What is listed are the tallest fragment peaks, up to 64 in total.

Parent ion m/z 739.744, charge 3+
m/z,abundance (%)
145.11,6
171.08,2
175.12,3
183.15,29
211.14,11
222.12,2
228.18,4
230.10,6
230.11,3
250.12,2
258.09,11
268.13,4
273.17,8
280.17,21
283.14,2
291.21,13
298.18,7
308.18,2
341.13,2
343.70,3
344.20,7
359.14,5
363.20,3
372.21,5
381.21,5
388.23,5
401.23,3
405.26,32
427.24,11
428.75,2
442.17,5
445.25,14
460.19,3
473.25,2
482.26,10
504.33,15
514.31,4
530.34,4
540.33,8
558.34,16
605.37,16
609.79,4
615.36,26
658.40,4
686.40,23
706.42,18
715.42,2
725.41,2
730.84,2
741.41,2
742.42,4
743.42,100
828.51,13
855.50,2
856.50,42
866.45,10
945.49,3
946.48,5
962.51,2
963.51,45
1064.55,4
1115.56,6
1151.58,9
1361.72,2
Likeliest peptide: (+144.10)-QATLGAGLPISTPC(+57.02)TTVNK(+144.10)
Est. probability: 99%
Also possible: none found
Modified residues: an iTRAQ 4-plex tag on the N-terminus, carbamidomethylation on C14 and an iTRAQ 4-plex tag on K19 | Molecular formula: C90[13C]6H165N25[15N]2O30S | Calculated mass: 2216.2078 Da | Share of listed intensity explained: 88% | From protein: Acetyl-CoA acetyltransferase, mitochondrial (Acat1, Q8QZT1) | Precursor neutral mass: 2216.210 Da | Residues the ladder does not order: P9-I10
Annotated peaks: intact tag at 145.11, internal LP-CO at 183.15, internal LP at 211.14, internal PC(+57.02)-CO at 230.10, internal PC(+57.02) at 258.09, b1 at 273.17, internal PIS-H2O at 280.17, y1 at 291.21, internal PIS at 298.18, internal TPC(+57.02)-H2O at 341.13, b2 at 344.20, internal TPC(+57.02) at 359.14, y2-NH3 at 388.23, y2 at 405.26, b3-H2O at 427.24, b3 at 445.25, internal TPC(+57.02)T at 460.19, y7-H2O 2+ at 473.25, y7 2+ at 482.26, y3 at 504.33, a4 at 530.34, b4-H2O at 540.33, b4 at 558.34, y4 at 605.37, b5 at 615.36, a6 at 658.40, b6 at 686.40, y5 at 706.42, a7 at 715.42, b7-H2O at 725.41, b7 at 743.42, a8 at 828.51, b8 at 856.50, y6 at 866.45, y7-H2O at 945.49, y7-NH3 at 946.48, y7 at 963.51, y8 at 1064.55, y9 at 1151.58, y11 at 1361.72

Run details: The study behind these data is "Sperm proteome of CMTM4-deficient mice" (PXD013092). Material from Mus musculus was analysed. Recorded for this sample: material: sperm; itraq mix: Cmtm4 knockout and wild type. The enzyme used for digestion was trypsin. What were the spectra measured on? Q Exactive.